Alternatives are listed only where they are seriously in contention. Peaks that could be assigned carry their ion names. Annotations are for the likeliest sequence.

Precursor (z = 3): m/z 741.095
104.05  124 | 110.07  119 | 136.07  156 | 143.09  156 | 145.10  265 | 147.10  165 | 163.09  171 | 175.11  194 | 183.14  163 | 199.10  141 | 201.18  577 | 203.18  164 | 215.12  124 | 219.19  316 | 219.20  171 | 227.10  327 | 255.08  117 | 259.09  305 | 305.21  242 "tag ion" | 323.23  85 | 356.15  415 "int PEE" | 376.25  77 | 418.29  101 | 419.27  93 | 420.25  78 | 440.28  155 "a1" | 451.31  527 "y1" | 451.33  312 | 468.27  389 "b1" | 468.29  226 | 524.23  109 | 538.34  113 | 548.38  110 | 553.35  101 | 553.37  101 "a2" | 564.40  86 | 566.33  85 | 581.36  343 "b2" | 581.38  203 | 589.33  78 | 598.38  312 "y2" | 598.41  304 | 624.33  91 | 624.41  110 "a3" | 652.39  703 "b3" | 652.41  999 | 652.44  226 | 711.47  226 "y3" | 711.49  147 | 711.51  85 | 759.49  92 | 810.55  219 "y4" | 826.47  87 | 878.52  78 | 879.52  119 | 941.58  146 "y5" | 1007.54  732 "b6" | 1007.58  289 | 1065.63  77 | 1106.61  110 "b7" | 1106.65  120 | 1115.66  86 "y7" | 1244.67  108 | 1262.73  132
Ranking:
1. (+304.21)-YLAPEEVSSMVLFK(+304.21)	0.99
Modifications: an iTRAQ 8-plex tag on the N-terminus and an iTRAQ 8-plex tag on K14 | Matched intensity: 36% | Cleavages seen: 10 of 13 | Observed mass: 2220.263 Da

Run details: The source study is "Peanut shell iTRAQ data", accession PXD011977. Sample: Arachis hypogaea. Sample conditions: run type: fraction series; material: shell; extract: high-pH reversed-phase peptide fraction; itraq channels: mixed treatment conditions. enzyme=trypsin. The mass spectrometer used for acquisition was TripleTOF 5600.